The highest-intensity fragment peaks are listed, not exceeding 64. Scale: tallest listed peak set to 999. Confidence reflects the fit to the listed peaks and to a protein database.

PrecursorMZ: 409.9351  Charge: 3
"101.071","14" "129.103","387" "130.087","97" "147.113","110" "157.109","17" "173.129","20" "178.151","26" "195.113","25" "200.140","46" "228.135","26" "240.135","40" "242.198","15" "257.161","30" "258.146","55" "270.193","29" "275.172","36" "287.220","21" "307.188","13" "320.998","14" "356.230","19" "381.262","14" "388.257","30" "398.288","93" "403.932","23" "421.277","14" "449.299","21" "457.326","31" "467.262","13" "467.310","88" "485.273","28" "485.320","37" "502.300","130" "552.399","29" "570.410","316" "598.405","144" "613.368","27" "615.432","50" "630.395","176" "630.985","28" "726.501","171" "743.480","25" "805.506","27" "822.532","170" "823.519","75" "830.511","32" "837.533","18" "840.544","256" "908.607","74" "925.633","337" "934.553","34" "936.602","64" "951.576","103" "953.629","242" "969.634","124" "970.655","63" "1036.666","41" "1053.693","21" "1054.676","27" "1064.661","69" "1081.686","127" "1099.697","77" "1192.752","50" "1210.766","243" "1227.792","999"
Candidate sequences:
1. RLKSIKNIQK 99%
Chemical formula: C54H102N18O14 | Theoretical neutral mass: 1226.7823 Da | Precursor error: +1.0 ppm | From protein: ATP synthase F(1) complex subunit gamma, mitochondrial (ATP5F1C, P36542) | Position in protein: 34-43 | Organism: Homo sapiens | Stretches of unproven order: R1-L2
Peak identities:
Q immonium 101.071
y1-H2O 129.103
y1-NH3 130.087
y1 147.113
internal-NI-CO 200.140
internal-NI 228.135
a2 242.198
y2-H2O 257.161
y2-NH3 258.146
b2 270.193
y2 275.172
y5-NH3^2 307.188
internal-IKN 356.230
b3-NH3 381.262
y3 388.257
b3 398.288
prec-H2O^3 403.932
a4 457.326
b4-H2O 467.310
y4-NH3 485.273
b4 485.320
y4 502.300
a5 570.410
b5 598.405
y5-NH3 613.368
y5 630.395
b6 726.501
y6 743.480
b7-H2O 822.532
b7-NH3 823.519
y7 830.511
b7 840.544
a8 925.633
b8-NH3 936.602
b8 953.629
a9 1053.693
b9-NH3 1064.661
b9 1081.686
prec 1227.792

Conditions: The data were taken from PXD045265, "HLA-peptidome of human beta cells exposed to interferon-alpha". The sample originates from Homo sapiens. The sample: strain: ECN90 beta-cell line; material: pancreatic beta cells; treatment: interferon-alpha; fraction: even HPLC fractions pool. Prep note: protease digestion skipped. Analysis was carried out on Q Exactive HF.